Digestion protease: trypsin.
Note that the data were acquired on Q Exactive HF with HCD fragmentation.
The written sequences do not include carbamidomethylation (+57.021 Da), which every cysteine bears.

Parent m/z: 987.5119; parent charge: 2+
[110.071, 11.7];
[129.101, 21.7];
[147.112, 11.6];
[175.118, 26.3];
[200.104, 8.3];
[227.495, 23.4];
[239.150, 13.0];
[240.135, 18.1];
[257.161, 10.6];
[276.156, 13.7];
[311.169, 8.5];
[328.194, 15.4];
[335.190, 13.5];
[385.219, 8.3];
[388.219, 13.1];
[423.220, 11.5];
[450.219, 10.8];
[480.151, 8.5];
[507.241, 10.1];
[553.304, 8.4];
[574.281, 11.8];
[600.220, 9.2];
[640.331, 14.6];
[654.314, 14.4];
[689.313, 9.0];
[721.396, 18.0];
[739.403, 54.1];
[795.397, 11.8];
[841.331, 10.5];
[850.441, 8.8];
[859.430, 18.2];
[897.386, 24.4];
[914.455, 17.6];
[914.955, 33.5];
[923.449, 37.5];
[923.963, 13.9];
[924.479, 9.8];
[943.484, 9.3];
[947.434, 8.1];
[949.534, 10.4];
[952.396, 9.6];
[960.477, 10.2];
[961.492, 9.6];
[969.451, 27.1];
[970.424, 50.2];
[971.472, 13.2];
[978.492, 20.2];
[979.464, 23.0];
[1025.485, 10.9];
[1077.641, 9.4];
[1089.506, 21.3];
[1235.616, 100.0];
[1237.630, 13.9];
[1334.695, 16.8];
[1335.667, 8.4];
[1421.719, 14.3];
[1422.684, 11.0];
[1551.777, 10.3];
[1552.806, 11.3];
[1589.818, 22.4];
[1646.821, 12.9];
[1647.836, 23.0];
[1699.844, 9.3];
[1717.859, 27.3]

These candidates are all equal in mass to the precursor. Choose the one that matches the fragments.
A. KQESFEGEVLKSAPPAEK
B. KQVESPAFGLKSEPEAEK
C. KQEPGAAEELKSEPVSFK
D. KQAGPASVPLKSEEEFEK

D (KQAGPASVPLKSEEEFEK).

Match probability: 99%
Matched peaks: y1 = 147.112, y2 = 276.156, y3 = 423.220, y7 = 897.386, y8 = 1025.485, y10 = 1235.616, y11 = 1334.695, y12 = 1421.719, y14 = 1589.818, y14 2+ = 795.397, y15 = 1646.821, y16 = 1717.859, y16 2+ = 859.430, y17 2+ = 923.449, b2 = 257.161, b3 = 328.194, b4 = 385.219, b6 = 553.304, b7 = 640.331, b8 = 739.403, b10 = 949.534, b11 = 1077.641, b15 = 1551.777, b17 2+ = 914.455, y1-H2O = 129.101, y16-H2O = 1699.844, y16-H2O 2+ = 850.441, y17-NH3 2+ = 914.955, b2-H2O = 239.150, b2-NH3 = 240.135, b3-NH3 = 311.169, b8-H2O = 721.396, precursor-H2O 2+ = 978.492, internal QA = 200.104, y15 M+1 = 1647.836